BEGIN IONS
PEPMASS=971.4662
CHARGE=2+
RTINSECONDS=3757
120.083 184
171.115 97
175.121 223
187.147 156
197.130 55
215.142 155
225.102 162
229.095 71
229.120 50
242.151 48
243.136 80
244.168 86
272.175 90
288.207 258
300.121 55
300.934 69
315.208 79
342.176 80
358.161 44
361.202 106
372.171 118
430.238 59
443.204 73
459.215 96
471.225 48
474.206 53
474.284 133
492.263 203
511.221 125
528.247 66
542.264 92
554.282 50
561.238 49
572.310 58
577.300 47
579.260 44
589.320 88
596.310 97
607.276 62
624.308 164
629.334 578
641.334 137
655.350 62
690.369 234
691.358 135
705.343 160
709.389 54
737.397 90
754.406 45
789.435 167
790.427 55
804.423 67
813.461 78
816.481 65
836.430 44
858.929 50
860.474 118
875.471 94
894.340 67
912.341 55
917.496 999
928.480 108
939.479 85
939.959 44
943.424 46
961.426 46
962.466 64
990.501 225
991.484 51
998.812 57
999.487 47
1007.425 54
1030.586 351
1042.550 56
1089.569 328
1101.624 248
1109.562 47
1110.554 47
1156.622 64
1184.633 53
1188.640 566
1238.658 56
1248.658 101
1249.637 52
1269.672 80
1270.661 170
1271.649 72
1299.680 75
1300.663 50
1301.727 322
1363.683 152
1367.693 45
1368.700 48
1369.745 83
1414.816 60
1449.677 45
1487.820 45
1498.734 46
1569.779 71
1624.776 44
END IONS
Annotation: {"120.083": "immonium F", "175.121": "y1+", "242.151": "int. AIG", "300.121": "b3-H2O+", "361.202": "y2+", "474.284": "y3+", "561.238": "b6-H2O+", "579.260": "b6+", "589.320": "y4+", "690.369": "y5+", "789.435": "y6+", "860.474": "y7+", "894.340": "b9-H2O+", "912.341": "b9+", "917.496": "y8+", "962.466": "prec-H2O++", "1007.425": "b10-H2O+", "1030.586": "y9+", "1101.624": "y10+", "1248.658": "y11+", "1299.680": "y12-CH4SO+", "1363.683": "y12+", "1624.776": "y15+"}
Likeliest peptide: TSEGGFDM[Oxidation]AIGAVTDLWR
Conf.: 99%
Also possible: none in contention
Formula: C84H128N22O29S | Precursor error: +12.4 ppm | Explained intensity: 32% | Bond coverage: 13 of 17 | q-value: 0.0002 | Protein's organism: Carnobacterium maltaromaticum | Residues the ladder does not order: T1-E3, G4-F6
Probably mixed in: VAENNLIVVDALNFDAPK, charge 2, m/z 971.53; its peaks: b2+ 171.115, y2+ 244.168, y3+ 315.208, y4+ 430.238, b5+ 528.247, b6+ 641.334, y8+ 875.471, y9+ 990.501, y10+ 1089.569, y11+ 1188.640, y12+ 1301.727, y13+ 1414.816

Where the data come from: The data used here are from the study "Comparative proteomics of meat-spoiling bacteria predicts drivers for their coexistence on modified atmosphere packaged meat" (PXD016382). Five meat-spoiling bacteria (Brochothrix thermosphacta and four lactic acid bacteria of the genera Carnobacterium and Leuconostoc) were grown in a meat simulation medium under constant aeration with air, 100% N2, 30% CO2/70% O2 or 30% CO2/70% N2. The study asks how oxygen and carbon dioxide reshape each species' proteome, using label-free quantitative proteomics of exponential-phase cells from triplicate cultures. Experimental condition: material: bacterial cells; medium: meat simulation medium; time: exponential growth phase. enzyme=trypsin. Precursors were fragmented using HCD; instrument: Q Exactive HF-X.